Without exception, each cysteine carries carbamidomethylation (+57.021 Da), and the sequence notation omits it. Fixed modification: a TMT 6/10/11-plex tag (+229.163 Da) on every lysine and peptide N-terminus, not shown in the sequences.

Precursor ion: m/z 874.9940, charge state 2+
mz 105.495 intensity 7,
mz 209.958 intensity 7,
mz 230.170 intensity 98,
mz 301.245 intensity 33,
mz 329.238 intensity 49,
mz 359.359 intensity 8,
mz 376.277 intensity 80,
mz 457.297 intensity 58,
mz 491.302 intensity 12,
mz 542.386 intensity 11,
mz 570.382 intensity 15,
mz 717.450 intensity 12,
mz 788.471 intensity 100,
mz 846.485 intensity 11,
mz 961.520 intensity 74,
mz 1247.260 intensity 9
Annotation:
230.170: tag ion
301.245: a1
329.238: b1
376.277: y1
457.297: b2
491.302: y2
542.386: a3
570.382: b3
717.450: b4
788.471: y5
846.485: b5
961.520: b6
Best hit: VQLFEDPTVDK (prob. 99%)
Mods: only the fixed ones; Molecular formula: C74[13C]8H131N15[15N]2O24; Monoisotopic mass: 1747.9762 Da; Share of listed intensity explained: 95%; Backbone bonds with an ion: 8 of 10; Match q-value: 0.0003; Protein match: CDK-activating kinase assembly factor MAT1 (MNAT1, P51948); Residues: 60-70

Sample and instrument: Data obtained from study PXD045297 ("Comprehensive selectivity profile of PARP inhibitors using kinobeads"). The analysed material came from Homo sapiens. The peptides come from proteins digested with trypsin.